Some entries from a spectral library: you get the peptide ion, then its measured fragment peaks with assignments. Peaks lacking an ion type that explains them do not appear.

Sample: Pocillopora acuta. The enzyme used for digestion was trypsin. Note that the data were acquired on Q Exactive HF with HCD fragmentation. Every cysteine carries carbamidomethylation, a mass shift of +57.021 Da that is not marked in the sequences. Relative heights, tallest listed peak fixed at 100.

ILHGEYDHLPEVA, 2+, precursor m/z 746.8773
110.071 100 imm(H)
136.076 72 imm(Y)
171.113 11 y2-H2O
189.123 13 y2
199.180 27 a2
326.171 69 internal PEV
364.234 37 b3
415.219 82 y4
483.227 33 b8²⁺
633.790 23 y11²⁺
652.817 25 b11²⁺
828.388 30 b7
937.448 24 a8
965.447 58 b8
1050.535 30 a9
1078.530 46 b9
1129.523 16 y10
1266.572 10 y11
Reliability: 99%

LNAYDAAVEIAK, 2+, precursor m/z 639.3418
102.055 21 imm(E)
129.102 100 y1-H2O
130.086 16 y1-NH3
136.076 45 imm(Y)
147.113 33 y1
200.139 18 a2
211.107 22 b2-NH3
218.149 13 y2
228.134 91 b2
299.171 25 b3
460.278 14 y4
701.422 15 y7
816.445 38 y8
979.510 22 y9
1050.543 26 y10
Reliability: 99%

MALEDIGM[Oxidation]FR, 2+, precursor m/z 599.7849
84.045 8 imm(E-H2O)
86.097 100 imm(L/I)
102.055 10 imm(E)
104.053 8 imm(M)
120.081 29 imm(F)
175.090 12 a2
175.119 13 y1
203.085 16 b2
316.170 5 b3
358.161 3 internal LED
462.246 4 y4-CH4SO
526.243 8 y4
639.333 8 y5
690.358 20 y6-CH4SO
754.354 9 y6
819.399 7 y7-CH4SO
883.395 8 y7
932.482 5 y8-CH4SO
996.484 4 y8
1067.525 6 y9
Reliability: 99%

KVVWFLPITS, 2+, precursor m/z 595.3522
84.081 31 imm(K-NH3)
86.097 100 imm(L/I)
106.050 10 y1
120.081 33 imm(F)
159.092 5 imm(W)
187.144 4 internal IT-CO
189.087 14 y2-H2O
197.128 5 internal IT-H2O
207.097 46 y2
211.144 18 b2-NH3
215.139 9 internal IT
286.154 5 internal VW
294.180 5 internal PIT-H2O
312.192 12 internal PIT
327.241 5 b3
399.225 5 y4-H2O
417.236 11 y4
433.223 8 internal VWF
447.237 4 internal WFL
513.314 4 b4
546.307 5 internal VWFL
660.388 22 b5
745.481 6 a6
773.469 54 b6
870.526 6 b7
983.607 12 b8
Reliability: 99%